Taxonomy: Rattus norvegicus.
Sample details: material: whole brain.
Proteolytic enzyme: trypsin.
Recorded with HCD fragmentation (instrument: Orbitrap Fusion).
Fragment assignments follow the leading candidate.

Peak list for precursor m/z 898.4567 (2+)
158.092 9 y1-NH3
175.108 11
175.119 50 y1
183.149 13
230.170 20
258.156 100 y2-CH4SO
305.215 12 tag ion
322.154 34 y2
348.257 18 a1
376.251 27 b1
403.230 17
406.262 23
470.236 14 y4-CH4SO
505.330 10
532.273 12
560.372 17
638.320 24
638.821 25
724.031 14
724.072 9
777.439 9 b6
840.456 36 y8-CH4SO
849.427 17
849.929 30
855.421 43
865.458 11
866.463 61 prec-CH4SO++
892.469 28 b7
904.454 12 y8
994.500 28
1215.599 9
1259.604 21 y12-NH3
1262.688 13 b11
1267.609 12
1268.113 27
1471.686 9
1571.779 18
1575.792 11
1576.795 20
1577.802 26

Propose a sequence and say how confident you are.
[+304.2071]-AGSGTVDISGLPDM[+15.9949]R (0.90)

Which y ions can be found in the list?
y1, y2 and y8.

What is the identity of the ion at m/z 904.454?
The ion observed at m/z 904.454 is y8. It represents the last 8 residues (ISGLPDMR), charge 1+.

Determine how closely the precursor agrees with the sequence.
The m/z should be 898.4626 in theory, so the error is -6.6 ppm.

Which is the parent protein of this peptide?
RCG51764, isoform CRA_e (rCG_51764, A6K3C3), residues 110 to 124.